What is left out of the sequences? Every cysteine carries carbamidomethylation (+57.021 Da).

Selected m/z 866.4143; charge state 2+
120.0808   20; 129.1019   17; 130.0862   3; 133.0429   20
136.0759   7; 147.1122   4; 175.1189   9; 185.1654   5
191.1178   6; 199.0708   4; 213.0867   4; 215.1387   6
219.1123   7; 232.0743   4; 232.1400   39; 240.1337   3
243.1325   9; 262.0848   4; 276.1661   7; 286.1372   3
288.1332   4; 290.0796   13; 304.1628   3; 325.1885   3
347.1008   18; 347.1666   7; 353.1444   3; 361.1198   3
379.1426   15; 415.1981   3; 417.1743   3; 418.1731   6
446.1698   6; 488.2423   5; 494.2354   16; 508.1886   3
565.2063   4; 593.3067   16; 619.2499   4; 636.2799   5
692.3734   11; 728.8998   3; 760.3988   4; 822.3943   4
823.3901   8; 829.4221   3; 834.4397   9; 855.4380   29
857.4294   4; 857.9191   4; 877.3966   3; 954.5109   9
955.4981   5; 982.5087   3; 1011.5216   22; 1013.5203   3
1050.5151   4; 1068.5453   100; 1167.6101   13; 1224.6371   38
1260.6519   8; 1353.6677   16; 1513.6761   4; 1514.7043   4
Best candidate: FACEGVGGVYVVFDGR 0.99
Formula: C78H114N20O23S
Theoretical neutral mass: 1730.8086 Da
Share of listed intensity explained: 73%
Bonds covered: 14 of 15
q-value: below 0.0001
Protein: asparaginase (BATR1942_10075, A0ABM5LYI0)
Residues whose order the peaks leave open: F1-A2
Peaks accounted for:
* 175.12 = y1+ +R
* 232.14 = y2+ +G
* 347.17 = y3+ +D
* 494.24 = y4+ +F
* 593.31 = y5+ +V
* 692.37 = y6+ +V
* 855.44 = y7+ +Y
* 954.51 = y8+ +V
* 1011.52 = y9+ +G
* 1068.55 = y10+ +G
* 1167.61 = y11+ +V
* 1224.64 = y12+ +G
* 1353.67 = y13+ +E
* 219.11 = b2+ +FA
* 379.14 = b3+ +C
* 508.19 = b4+ +E
* 565.21 = b5+ +G
* 877.40 = b9+
* 191.12 = a2+
* 232.07 = internal AC
* 262.08 = internal CE-CO
* 286.14 = internal EGV
* 290.08 = internal CE
* 347.10 = internal CEG
* 361.12 = internal ACE
* 446.17 = internal CEGV
* 120.08 = F immonium
* 133.04 = C(cam) immonium
* 136.08 = Y immonium

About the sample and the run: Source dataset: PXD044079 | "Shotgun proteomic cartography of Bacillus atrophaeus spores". Sample source (organism): Bacillus atrophaeus ATCC 9372. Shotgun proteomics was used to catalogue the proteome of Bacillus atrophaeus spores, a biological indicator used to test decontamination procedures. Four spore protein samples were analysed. The sample: strain: ATCC 9372; material: spores; extract: SDS-PAGE single band, trypsin digest. For digestion, trypsin was used. Analysis was carried out on Q Exactive HF.